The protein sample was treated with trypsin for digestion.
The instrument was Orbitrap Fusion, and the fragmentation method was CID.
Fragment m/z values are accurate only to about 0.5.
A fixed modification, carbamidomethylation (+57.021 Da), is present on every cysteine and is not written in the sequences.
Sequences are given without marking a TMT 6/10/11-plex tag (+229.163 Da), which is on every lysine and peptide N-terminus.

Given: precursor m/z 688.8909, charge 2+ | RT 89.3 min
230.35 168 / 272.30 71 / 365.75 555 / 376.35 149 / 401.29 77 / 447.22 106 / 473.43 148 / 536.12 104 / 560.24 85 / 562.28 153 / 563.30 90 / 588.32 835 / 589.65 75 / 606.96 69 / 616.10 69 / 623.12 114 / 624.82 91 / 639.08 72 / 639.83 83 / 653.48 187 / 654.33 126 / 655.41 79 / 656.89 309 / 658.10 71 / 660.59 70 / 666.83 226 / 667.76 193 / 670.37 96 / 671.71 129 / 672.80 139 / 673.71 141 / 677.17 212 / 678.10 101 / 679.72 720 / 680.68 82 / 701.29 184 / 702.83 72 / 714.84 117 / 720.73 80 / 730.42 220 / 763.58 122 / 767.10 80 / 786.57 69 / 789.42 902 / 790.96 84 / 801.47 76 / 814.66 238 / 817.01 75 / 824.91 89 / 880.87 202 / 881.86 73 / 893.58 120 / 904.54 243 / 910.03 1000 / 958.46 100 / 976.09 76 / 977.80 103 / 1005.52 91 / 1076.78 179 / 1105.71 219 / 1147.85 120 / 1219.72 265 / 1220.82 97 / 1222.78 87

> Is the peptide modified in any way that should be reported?
No, nothing to report.

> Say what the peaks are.
mz,ion
272.30,y2
473.43,b3
588.32,b4
679.72,parent-H2O²⁺
701.29,b5
786.57,a6
789.42,y6
814.66,b6
904.54,y7
977.80,b7
1005.52,y8
1076.78,y9
1105.71,b8

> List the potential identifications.
AATDLLYQPR
Certainty: almost certain
Next best: -

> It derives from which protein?
Uncharacterized protein (PAPYR_146, A0ABQ8UUZ2), residues 185 to 194.

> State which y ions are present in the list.
y2, y6, y7, y8 and y9.